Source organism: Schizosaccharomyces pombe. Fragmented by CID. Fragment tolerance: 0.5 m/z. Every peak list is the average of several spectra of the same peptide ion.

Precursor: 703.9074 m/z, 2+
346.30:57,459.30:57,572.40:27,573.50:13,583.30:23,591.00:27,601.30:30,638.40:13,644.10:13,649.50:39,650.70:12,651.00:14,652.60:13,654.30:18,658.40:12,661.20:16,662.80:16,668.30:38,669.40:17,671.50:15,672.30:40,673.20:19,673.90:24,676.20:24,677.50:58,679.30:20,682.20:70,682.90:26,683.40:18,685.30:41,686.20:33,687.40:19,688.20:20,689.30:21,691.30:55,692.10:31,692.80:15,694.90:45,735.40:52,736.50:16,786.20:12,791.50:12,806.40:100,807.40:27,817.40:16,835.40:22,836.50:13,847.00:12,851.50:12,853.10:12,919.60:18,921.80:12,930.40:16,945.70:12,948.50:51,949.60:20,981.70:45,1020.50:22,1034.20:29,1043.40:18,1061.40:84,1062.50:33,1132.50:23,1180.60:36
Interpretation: IIC[Carbamidomethyl]TLAYILAQK (secure, 99%)
Modifications: carbamidomethylation on C3; Theoretical neutral mass: 1405.8003 Da; Explained intensity: 44%; Protein: Acetyl-CoA acetyltransferase (erg10, Q9UQW6); Organism: Schizosaccharomyces pombe; Residues whose order the peaks leave open: Q11-K12
Explained peaks: 806.40 -> y7; 346.30 -> y3; 459.30 -> y4; 735.40 -> y6; 948.50 -> b8; 694.90 -> precursor-H2O++; 672.30 -> b6; 1180.60 -> y10; 601.30 -> b5; 572.40 -> y5; 807.40 -> y7 13C; 591.00 -> y10++; 583.30 -> b5-H2O; 1132.50 -> b10; 1020.50 -> y9; 835.40 -> b7; 949.60 -> b8 13C; 673.20 -> b6 13C; 654.30 -> b6-H2O; 919.60 -> y8; 817.40 -> b7-H2O; 930.40 -> b8-H2O; 736.50 -> y6 13C; 573.50 -> y5 13C; 836.50 -> b7 13C